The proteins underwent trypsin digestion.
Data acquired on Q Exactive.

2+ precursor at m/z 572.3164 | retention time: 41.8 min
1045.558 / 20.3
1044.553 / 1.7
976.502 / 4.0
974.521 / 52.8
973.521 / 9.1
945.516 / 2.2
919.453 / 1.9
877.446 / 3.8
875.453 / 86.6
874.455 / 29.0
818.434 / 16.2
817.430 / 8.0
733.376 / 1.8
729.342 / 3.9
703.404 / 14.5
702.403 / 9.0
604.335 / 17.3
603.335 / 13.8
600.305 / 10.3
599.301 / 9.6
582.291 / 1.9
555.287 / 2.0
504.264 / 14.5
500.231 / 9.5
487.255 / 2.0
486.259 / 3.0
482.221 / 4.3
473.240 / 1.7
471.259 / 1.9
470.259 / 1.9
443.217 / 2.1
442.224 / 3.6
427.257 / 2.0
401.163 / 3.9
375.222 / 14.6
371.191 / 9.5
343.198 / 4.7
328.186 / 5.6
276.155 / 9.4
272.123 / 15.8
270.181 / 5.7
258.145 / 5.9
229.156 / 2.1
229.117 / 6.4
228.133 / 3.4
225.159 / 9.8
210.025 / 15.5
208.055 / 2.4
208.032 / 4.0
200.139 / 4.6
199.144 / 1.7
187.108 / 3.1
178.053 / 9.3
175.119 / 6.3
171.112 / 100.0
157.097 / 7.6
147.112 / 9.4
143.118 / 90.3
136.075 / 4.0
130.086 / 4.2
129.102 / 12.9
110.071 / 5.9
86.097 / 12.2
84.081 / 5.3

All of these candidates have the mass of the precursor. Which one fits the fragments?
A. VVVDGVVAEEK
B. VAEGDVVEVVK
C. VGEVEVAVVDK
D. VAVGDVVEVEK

Candidate D: VAVGDVVEVEK. Matched b and y ions by option: 6 for A, 5 for B, 3 for C and 14 for D.

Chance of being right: 0.99
Ions assigned: 147.112: y1 | 276.155: y2 | 375.222: y3 | 504.264: y4 | 603.335: y5 | 702.403: y6 | 817.430: y7 | 874.455: y8 | 973.521: y9 | 487.255: y9^2 | 1044.553: y10 | 171.112: b2 | 270.181: b3 | 442.224: b5 | 129.102: y1-H2O | 130.086: y1-NH3 | 258.145: y2-H2O | 486.259: y4-H2O | 343.198: y6-NH3^2 | 143.118: a2 | 157.097: VG internal | 199.144: VV internal | 228.133: AVG internal | 229.117: VE internal | 272.123: VGD internal | 328.186: VVE internal | 371.191: VGDV internal | 427.257: VVEV internal | 84.081: immonium K-NH3